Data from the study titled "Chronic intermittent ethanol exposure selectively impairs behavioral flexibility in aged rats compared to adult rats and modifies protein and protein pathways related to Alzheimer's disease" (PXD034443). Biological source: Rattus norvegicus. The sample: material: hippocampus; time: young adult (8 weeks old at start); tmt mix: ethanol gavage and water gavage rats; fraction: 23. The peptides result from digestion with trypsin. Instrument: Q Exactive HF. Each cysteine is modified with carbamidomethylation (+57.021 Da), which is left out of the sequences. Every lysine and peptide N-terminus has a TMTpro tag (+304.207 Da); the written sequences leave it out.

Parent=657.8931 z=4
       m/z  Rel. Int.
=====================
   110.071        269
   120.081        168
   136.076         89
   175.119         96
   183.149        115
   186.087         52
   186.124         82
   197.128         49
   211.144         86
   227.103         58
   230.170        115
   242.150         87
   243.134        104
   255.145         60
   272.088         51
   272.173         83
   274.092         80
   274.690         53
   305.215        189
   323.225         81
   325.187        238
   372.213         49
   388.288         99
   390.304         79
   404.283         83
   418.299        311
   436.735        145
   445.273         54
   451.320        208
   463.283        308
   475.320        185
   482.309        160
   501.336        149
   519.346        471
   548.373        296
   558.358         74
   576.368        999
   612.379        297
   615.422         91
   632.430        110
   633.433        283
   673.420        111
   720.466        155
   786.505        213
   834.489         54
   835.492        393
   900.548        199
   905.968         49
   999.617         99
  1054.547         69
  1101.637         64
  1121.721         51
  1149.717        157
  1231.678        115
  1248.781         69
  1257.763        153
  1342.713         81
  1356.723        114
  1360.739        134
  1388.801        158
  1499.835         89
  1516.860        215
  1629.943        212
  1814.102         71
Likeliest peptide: GTLPLNVIQMSQQKPLPR (high, 99%)
Bonds covered: 12 of 17
Measured neutral mass: 2627.543 Da
Stretches of unproven order: G1-T2, S11-K14, P15-L16
Ions assigned: 175.119 = y1; 272.173 = y2; 482.309 = y4; 1257.763 = y8; 1388.801 = y9; 1516.860 = y10; 1629.943 = y11; 463.283 = b2; 576.368 = b3; 673.420 = b4; 786.505 = b5; 900.548 = b6; 999.617 = b7; 255.145 = y2-NH3; 1499.835 = y10-NH3; 445.273 = b2-H2O; 558.358 = b3-H2O; 548.373 = a3; 325.187 = internal PLN; 305.215 = whole tag